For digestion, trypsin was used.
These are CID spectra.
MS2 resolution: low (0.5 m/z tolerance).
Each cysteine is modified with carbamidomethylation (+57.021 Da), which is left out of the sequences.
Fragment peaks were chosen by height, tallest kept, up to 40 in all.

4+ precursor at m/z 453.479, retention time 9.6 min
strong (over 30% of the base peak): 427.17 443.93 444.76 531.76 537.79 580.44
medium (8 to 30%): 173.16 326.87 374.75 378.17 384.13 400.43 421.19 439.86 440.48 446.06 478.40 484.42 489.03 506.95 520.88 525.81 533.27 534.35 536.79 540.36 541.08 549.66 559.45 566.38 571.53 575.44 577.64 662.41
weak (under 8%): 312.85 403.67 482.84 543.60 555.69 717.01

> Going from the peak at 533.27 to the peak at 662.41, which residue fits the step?
With a residue mass of 129.04, glutamate (E) matches the gap of 129.14.

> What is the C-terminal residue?
K, lysine.

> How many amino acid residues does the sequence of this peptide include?
The peptide has 17 residues.

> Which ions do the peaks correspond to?
y15^3	537.79
y11^2	580.44
y5	533.27
b10^2	506.95
b11^3	384.13
y10^2	536.79
b11^2 or y16^3	575.44
a2	173.16
y7^2	400.43
b6^2	326.87
b11-H2O^2	566.38
y6	662.41
y5 iso1	534.35
b14^3 or y9-H2O^2	484.42
b14-H2O^2	717.01
b16^3	555.69

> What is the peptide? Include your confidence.
SLKEGHSSADHEATITK, probability 0.99

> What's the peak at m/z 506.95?
What appears at m/z 506.95 is b10^2, namely the first 10 residues (SLKEGHSSAD), charge 2+.

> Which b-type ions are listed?
b6, b10, b11 and b16.

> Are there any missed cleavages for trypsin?
1, namely after K3.